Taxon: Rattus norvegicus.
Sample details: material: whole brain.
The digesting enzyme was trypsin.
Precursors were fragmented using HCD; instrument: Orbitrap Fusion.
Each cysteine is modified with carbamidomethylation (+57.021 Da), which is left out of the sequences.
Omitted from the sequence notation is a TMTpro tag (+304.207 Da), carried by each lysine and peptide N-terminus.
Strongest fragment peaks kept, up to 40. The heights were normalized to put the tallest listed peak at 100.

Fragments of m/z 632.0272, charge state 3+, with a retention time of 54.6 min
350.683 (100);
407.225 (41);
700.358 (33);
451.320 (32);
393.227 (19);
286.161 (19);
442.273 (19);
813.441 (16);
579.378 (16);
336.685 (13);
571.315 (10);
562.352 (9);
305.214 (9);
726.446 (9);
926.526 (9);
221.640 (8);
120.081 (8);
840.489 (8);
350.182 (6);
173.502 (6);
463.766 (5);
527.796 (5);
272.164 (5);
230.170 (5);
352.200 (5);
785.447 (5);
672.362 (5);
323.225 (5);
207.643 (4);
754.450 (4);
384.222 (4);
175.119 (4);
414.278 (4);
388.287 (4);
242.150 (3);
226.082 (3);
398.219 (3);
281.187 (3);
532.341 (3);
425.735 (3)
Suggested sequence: HEEILQNFQK
Confidence: high
Could also be: none found
Calculated mass: 1893.0605 Da; Error: -0.4 ppm; Matched intensity: 80%; Bond coverage: 9 of 9; Observed mass: 1893.060 Da
Annotation:
  120.081 imm(F)
  221.640 b1²⁺
  242.150 internal-LQ
  286.161 b2²⁺
  305.214 whole tag
  350.683 b3²⁺
  398.219 b4-H2O²⁺
  407.225 b4²⁺
  414.278 a1
  442.273 b1
  451.320 y1
  463.766 b5²⁺
  527.796 b6²⁺
  562.352 y2-NH3
  571.315 b2
  579.378 y2
  672.362 a3
  700.358 b3
  726.446 y3
  785.447 a4
  813.441 b4
  840.489 y4
  926.526 b5